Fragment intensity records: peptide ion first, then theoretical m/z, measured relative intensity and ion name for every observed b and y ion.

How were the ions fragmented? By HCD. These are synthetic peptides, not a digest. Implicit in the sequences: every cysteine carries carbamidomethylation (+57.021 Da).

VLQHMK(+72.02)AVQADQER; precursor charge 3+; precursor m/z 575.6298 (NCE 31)
175.119 58 y1
213.160 10 b2
274.127 3 y4(2+)
304.162 3 y2
305.163 3 b5(2+)
341.218 4 b3
373.675 8 y6(2+)
405.221 11 b6(2+)
423.209 19 y7(2+)
432.220 17 y3
440.739 16 b7(2+)
478.277 3 b4
490.273 8 b8(2+)
547.247 46 y4
558.786 13 y9(2+)
609.318 16 b5
618.284 100 y5
624.306 1 y10(2+)
692.836 2 y11(2+)
746.343 56 y6
809.434 16 b6
845.411 17 y7
880.471 41 b7
916.448 8 y8
979.539 12 b8
1116.564 1 y9
1247.605 1 y10

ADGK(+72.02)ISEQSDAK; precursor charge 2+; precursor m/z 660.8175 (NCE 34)
147.113 4 y1
187.071 9 b2
218.150 13 y2
244.093 3 b3
333.177 6 y3
387.187 1 b7(2+)
420.209 13 y4
439.217 1 y8(2+)
444.209 24 b4
451.217 1 b8(2+)
539.275 3 y9(2+)
548.267 11 y5
557.293 3 b5
567.786 1 y10(2+)
677.310 12 y6
764.342 100 y7
773.368 1 b7
877.426 77 y8
901.426 1 b8
988.458 1 b9
1077.542 3 y9
1103.485 1 b10
1134.564 8 y10
1249.591 1 y11

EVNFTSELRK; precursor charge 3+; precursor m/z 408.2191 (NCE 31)
147.113 100 y1
208.653 3 y3(2+)
229.118 4 b2
273.174 5 y4(2+)
303.214 6 y2
316.690 13 y5(2+)
343.161 2 b3
367.214 25 y6(2+)
416.298 14 y3
440.748 13 y7(2+)
497.769 15 y8(2+)
545.341 12 y4
632.373 39 y5
733.420 23 y6
994.532 2 y8